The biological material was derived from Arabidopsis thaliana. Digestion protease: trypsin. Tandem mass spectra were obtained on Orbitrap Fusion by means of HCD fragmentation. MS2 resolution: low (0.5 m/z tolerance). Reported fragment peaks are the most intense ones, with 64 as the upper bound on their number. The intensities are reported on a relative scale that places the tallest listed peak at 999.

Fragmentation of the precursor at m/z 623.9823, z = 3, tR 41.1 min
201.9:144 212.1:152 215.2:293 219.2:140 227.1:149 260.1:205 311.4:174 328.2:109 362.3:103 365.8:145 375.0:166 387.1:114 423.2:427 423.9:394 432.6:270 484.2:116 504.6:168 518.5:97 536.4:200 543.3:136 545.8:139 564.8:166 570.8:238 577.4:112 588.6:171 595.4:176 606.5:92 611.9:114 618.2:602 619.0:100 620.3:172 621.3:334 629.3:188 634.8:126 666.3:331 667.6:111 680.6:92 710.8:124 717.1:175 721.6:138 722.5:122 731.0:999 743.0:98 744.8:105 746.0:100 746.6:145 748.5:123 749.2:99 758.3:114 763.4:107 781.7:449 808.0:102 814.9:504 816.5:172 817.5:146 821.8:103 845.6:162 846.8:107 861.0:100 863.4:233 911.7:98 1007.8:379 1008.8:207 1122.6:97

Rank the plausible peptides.
ELHRPDDPESVYATLK (very strong, 99%)

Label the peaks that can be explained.
260.1 y(2), 595.4 y(5), 781.7 y(7), 1007.8 y(9), 504.6 y(9)++, 1122.6 y(10), 536.4 b(4), 748.5 b(6), 375.0 b(6)++, 863.4 b(7), 362.3 b(3)-H2O, 845.6 b(7)-H2O, 215.2 a(2), 432.6 b(7)++ or y(4), 618.2 precursor-H2O+++, 1008.8 y(9) iso1

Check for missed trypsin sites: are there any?
Zero.